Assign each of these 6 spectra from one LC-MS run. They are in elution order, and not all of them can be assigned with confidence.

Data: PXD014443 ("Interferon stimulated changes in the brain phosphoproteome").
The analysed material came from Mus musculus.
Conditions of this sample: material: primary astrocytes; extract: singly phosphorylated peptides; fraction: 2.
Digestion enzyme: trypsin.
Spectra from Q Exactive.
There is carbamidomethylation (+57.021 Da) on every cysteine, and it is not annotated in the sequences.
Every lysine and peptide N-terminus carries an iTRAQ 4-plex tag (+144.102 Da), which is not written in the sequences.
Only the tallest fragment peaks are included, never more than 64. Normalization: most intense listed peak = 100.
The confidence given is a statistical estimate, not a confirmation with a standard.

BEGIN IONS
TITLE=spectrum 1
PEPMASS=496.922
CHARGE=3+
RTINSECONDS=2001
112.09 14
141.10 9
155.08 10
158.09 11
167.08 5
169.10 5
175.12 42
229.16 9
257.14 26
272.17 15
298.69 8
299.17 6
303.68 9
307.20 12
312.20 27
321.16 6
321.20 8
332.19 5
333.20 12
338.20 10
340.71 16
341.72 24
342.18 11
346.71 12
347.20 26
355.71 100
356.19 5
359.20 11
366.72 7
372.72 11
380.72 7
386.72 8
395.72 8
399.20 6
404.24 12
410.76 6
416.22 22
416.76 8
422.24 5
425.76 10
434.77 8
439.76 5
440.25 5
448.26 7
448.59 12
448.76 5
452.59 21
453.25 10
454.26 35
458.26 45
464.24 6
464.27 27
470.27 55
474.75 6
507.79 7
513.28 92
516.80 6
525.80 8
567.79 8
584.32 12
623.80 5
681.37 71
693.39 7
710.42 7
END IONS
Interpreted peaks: 175.12 (y1 +R), 359.20 (y3 +PS), 416.22 (y4 +G), 513.28 (y5 +P), 257.14 (y5²⁺), 584.32 (y6 +A), 681.37 (y7 +P), 229.16 (b2²⁺ +RR), 321.20 (b4²⁺ +PS), 158.09 (y1-NH3), 342.18 (y3-NH3), 399.20 (y4-NH3), 312.20 (b4-H2O²⁺), 710.42 (b5-H3PO4), 355.71 (b5-H3PO4²⁺), 404.24 (b6-H3PO4²⁺), 439.76 (b7-H3PO4²⁺), 516.80 (b9-H3PO4²⁺), 464.27 (p-H3PO4³⁺), 141.10 (internal PA-CO), 155.08 (internal PG), 169.10 (internal PA), 112.09 (Imm-R-NH3)
Peptide call: RRPSS[+79.9663]PAPGPSR [95%] / RRPS[+79.9663]SPAPGPSR [5%]
The peaks do not settle the modification site.
Molecular formula: C56[13C]3H102N22[15N]O20P; Theoretical neutral mass: 1487.7480 Da; Intensity explained: 52%; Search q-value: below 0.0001

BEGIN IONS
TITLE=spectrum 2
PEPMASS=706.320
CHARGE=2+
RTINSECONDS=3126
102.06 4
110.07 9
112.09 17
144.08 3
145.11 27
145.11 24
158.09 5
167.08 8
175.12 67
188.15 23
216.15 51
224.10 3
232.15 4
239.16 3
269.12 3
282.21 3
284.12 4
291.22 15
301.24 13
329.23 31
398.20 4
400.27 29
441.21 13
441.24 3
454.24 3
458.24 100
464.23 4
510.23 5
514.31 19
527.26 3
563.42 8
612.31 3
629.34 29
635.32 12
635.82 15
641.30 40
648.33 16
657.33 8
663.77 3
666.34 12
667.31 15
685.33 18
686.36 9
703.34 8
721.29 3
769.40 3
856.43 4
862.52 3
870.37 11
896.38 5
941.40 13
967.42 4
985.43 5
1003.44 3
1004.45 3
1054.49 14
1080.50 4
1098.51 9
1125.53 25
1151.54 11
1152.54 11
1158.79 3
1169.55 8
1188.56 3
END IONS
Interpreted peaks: 175.12 (y1 +R), 458.24 (y4 +PGE), 216.15 (b1 +A), 329.23 (b2 +L), 400.27 (b3 +A), 514.31 (b4 +N), 629.34 (b5 +D), 686.36 (b6 +G), 158.09 (y1-NH3), 441.21 (y4-NH3), 527.26 (y5-H3PO4), 685.33 (y7-H3PO4), 985.43 (y10-H3PO4), 1098.51 (y11-H3PO4), 612.31 (b5-NH3), 769.40 (b7-H2O), 856.43 (b8-H3PO4), 188.15 (a1), 301.24 (a2), 657.33 (p-H3PO4²⁺), 284.12 (internal PGE), 102.06 (Imm-E), 112.09 (Imm-R-NH3), 145.11 (intact tag)
Peptide call: ALANDGTS[+79.9663]PGER [95%]
Molecular formula: C51[13C]3H91N17[15N]O24P; Theoretical neutral mass: 1410.6262 Da; Intensity explained: 59%

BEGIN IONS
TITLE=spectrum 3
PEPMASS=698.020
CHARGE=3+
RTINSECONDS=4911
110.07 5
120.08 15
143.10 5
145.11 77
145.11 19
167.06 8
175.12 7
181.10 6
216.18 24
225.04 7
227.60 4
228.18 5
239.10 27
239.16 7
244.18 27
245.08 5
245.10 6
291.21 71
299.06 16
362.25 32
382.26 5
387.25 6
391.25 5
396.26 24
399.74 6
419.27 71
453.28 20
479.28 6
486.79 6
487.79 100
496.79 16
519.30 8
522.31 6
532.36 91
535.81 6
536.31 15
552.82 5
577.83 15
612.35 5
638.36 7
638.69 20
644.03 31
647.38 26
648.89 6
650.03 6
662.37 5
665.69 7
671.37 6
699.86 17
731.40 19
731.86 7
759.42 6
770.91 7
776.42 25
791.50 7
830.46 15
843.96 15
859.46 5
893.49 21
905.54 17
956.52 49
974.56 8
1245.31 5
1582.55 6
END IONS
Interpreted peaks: 291.21 (y1 +K), 362.25 (y2 +A), 419.27 (y3 +G), 532.36 (y4 +L), 647.38 (y5 +D), 776.42 (y6 +E), 244.18 (b1 +V), 391.25 (b2 +F), 519.30 (b3 +Q), 791.50 (b4 +K), 396.26 (b4²⁺), 905.54 (b5 +N), 453.28 (b5²⁺), 859.46 (y7-CH4SO), 956.52 (y8-CH4SO), 387.25 (b4-H2O²⁺), 974.56 (b6-H3PO4), 487.79 (b6-H3PO4²⁺), 536.31 (b7-H3PO4²⁺), 731.86 (b10-H3PO4²⁺), 216.18 (a1), 245.08 (internal ED), 245.10 (internal PM[+15.9949]), 662.37 (internal FQKN), 120.08 (Imm-F), 145.11 (intact tag)
Peptide call: VFQKNS[+79.9663]PM[+15.9949]EDLGAK [99%]
Molecular formula: C80[13C]9H147N21[15N]3O29PS; Theoretical neutral mass: 2091.0437 Da; Intensity explained: 66%; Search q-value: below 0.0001

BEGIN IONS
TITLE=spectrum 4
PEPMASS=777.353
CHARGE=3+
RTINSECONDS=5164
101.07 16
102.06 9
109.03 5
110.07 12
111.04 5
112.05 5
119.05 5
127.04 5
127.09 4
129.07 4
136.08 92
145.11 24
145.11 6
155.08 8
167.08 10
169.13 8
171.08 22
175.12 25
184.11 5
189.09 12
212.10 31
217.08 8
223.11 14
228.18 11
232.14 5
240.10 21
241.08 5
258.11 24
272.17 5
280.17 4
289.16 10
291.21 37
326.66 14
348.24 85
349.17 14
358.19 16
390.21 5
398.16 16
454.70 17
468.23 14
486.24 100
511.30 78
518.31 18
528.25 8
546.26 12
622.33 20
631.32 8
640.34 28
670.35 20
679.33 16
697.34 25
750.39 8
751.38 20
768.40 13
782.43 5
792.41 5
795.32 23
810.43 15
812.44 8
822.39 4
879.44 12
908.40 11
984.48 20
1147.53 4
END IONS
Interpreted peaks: 291.21 (y1 +K), 348.24 (y2 +G), 511.30 (y3 +Y), 640.34 (y4 +E), 768.40 (y5 +Q), 984.48 (y7 +SE), 1147.53 (y8 +Y), 289.16 (b2 +GS), 795.32 (b6), 908.40 (b7 +L), 622.33 (y4-H2O), 750.39 (y5-H2O), 751.38 (y5-NH3), 879.44 (y6-H2O), 358.19 (b3-H3PO4), 486.24 (b4-H3PO4), 697.34 (b6-H3PO4), 810.43 (b7-H3PO4), 171.08 (internal ST-H2O), 184.11 (internal PN-CO), 189.09 (internal ST), 212.10 (internal PN), 217.08 (internal SE), 240.10 (internal EQ-H2O), 258.11 (internal EQ), 101.07 (Imm-Q), 102.06 (Imm-E), 136.08 (Imm-Y), 145.11 (intact tag)
Peptide call: GSS[+79.9663]QPNLSTSYSEQEYGK [95%]
Molecular formula: C90[13C]6H149N24[15N]2O39P; Theoretical neutral mass: 2329.0355 Da; Intensity explained: 71%; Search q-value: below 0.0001

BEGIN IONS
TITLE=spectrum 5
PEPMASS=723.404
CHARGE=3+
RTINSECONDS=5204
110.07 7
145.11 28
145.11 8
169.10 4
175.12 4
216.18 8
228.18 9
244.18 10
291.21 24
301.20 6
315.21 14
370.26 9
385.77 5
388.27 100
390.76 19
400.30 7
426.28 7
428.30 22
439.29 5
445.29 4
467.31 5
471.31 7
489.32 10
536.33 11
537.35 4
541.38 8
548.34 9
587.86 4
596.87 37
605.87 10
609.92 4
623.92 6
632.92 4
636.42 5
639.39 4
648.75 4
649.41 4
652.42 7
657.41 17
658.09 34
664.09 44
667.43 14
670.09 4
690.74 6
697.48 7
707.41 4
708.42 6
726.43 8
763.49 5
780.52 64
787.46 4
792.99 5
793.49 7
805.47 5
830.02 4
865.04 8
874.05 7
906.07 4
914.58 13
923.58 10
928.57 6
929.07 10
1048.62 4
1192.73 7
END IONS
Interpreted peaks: 291.21 (y1 +K), 388.27 (y2 +P), 489.32 (y3 +T), 657.41 (y5 +PA), 244.18 (b1 +V), 315.21 (b2 +A), 428.30 (b3 +I), 541.38 (b4 +I), 697.48 (b5 +R), 370.26 (y2-H2O), 471.31 (y3-H2O), 639.39 (y5-H2O), 726.43 (y6-H3PO4), 548.34 (y8-H3PO4²⁺), 1192.73 (y9-H3PO4), 596.87 (y9-H3PO4²⁺), 780.52 (b6-H3PO4), 390.76 (b6-H3PO4²⁺), 439.29 (b7-H3PO4²⁺), 623.92 (b9-H3PO4²⁺), 707.41 (b10-H3PO4²⁺), 216.18 (a1), 400.30 (a3), 690.74 (p-H3PO4³⁺), 169.10 (internal PA), 467.31 (internal PPK), 145.11 (intact tag)
Peptide call: VAIIRT[+79.9663]PPKS[+79.9663]PATPK [98%]
Molecular formula: C84[13C]9H164N23[15N]3O28P2; Theoretical neutral mass: 2167.1897 Da; Intensity explained: 60%

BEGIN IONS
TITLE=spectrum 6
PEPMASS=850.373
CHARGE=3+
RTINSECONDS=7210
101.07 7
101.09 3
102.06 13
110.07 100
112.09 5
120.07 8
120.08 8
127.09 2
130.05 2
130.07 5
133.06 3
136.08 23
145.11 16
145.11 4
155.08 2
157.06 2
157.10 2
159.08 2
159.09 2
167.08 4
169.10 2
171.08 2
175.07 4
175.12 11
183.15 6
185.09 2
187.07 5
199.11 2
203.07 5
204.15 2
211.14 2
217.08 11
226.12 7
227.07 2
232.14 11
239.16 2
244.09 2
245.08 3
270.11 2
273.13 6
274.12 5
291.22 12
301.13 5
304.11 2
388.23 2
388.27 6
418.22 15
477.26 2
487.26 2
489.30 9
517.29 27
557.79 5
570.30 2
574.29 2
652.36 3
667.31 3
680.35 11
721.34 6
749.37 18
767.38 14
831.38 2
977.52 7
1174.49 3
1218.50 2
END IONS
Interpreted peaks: 120.07 (y1 +T), 232.14 (b1 +S), 418.22 (b2 +W), 517.29 (b3 +V), 680.35 (b4 +Y), 767.38 (b5 +S), 977.52 (b7 +PL), 557.79 (b8²⁺ +H), 102.06 (y1-H2O), 217.08 (y2-H2O), 304.11 (y3-H2O), 1174.49 (y12-H3PO4), 749.37 (b5-H2O), 204.15 (a1), 489.30 (a3), 652.36 (a4), 157.10 (internal SP-CO), 159.08 (internal SA), 167.08 (internal SP-H2O), 169.10 (internal PA), 175.07 (internal SD-CO), 183.15 (internal PL-CO), 185.09 (internal SP), 187.07 (internal GE), 203.07 (internal SD), 211.14 (internal PL), 273.13 (internal HY-CO), 301.13 (internal HY), 110.07 (Imm-H), 112.09 (Imm-R-NH3), 136.08 (Imm-Y), 159.09 (Imm-W), 145.11 (intact tag)
Peptide call: SWVYSPLHYSARPAS[+79.9663]DGESDT [35%] / SWVYSPLHYS[+79.9663]ARPASDGESDT [20%] / SWVYSPLHYSARPASDGESDT[+79.9663] [15%] / SWVYSPLHY[+79.9663]SARPASDGESDT [10%]
The peaks do not settle the modification site.